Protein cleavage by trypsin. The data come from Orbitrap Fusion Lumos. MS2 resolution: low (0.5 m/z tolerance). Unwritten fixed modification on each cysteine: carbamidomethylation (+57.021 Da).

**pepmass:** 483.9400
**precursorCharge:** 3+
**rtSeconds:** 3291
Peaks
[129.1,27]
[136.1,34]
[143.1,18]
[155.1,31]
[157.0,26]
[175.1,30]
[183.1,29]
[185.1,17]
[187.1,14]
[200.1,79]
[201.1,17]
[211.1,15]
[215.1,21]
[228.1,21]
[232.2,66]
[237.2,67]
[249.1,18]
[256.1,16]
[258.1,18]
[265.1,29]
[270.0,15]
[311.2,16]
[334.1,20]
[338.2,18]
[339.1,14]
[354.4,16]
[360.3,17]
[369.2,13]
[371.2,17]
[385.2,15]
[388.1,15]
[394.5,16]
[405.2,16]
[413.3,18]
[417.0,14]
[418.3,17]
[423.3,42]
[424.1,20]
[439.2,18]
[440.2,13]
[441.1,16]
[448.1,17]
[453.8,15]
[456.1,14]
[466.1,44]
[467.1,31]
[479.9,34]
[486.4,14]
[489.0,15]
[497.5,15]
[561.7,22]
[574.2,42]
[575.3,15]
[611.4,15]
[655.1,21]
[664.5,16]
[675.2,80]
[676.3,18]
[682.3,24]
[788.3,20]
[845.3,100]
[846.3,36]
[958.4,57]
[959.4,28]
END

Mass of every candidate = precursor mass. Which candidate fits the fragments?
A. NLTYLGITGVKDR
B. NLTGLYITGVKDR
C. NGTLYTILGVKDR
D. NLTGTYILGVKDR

A

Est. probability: 99%
Explained peaks:
immonium Y 136.1
y1-H2O 157.0
y1 175.1
a2 200.1
b2-NH3 211.1
b2 228.1
y6^2 338.2
b7^2 388.1
y7^2 394.5
y3 418.3
y8^2 423.3
y9^2 479.9
y5 574.2
y5+i 575.3
y6 675.2
y6+i 676.3
y7 788.3
y8 845.3
y8+i 846.3
y9 958.4
y9+i 959.4